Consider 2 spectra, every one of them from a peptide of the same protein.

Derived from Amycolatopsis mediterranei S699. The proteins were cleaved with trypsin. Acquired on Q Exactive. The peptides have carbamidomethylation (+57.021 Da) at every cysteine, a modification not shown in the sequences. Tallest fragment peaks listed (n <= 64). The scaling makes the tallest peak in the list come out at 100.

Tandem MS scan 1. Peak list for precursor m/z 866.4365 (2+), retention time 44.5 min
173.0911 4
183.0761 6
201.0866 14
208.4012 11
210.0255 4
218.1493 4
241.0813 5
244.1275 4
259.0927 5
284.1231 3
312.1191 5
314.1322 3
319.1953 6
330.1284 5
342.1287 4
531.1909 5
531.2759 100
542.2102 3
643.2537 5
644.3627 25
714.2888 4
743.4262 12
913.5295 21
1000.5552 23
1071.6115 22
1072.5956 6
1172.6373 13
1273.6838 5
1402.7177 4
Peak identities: y2 +AK 218.1493 | y3 +T 319.1953 | y5 +PD 531.2759 | y6 +I 644.3627 | y7 +V 743.4262 | y9 +GL 913.5295 | y10 +S 1000.5552 | y11 +A 1071.6115 | y12 +T 1172.6373 | y13 +T 1273.6838 | y14 +E 1402.7177 | b2 +EA 201.0866 | b3 +E 330.1284 | b2-H2O 183.0761 | b3-H2O 312.1191 | b5-H2O 542.2102 | b6-H2O 643.2537 | b7-H2O 714.2888 | a2 173.0911 | int EE-H2O 241.0813 | int EE 259.0927 | int PDT 314.1322
Proposed peptide: EAEETTASGLVIPDTAK
Probability correct: 0.99

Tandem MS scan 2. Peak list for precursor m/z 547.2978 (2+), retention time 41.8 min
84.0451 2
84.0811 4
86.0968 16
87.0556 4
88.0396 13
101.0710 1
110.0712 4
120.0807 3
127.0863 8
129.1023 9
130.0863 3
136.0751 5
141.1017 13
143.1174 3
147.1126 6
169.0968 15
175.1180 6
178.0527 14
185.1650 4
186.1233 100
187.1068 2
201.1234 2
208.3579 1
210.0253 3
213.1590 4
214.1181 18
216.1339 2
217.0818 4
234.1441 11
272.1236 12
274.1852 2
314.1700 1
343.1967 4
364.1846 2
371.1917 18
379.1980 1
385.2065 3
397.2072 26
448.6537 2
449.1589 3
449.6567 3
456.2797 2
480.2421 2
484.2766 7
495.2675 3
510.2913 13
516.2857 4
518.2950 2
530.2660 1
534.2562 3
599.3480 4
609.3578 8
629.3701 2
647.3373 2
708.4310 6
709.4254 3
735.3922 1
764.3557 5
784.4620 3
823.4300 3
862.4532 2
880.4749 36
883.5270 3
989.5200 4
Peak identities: y1 +K 147.1126 | y2 +S 234.1441 | y3 +Y 397.2072 | y4 +I 510.2913 | y5 +V 609.3578 | y6 +V 708.4310 | y8 +GD 880.4749 | b2 +NV 214.1181 | y1-H2O 129.1023 | y1-NH3 130.0863 | y2-H2O 216.1339 | y3-H2O 379.1980 | a1 87.0556 | a2 186.1233 | int VI-CO 185.1650 | int VI 213.1590 | int VGD 272.1236 | int DVV 314.1700 | int IYS 364.1846 | int VGDV 371.1917 | imm. K-NH3 84.0811 | imm. L/I 86.0968 | imm. D 88.0396 | imm. Y 136.0751
Proposed peptide: NVGDVVIYSK
Probability correct: 0.99

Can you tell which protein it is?
Co-chaperonin GroES (groES, A0A9R0U660).

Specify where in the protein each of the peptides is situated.
EAEETTASGLVIPDTAK (18-34), NVGDVVIYSK (62-71).

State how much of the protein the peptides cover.
The sequence coverage is 27 of 97 residues, equal to 28%.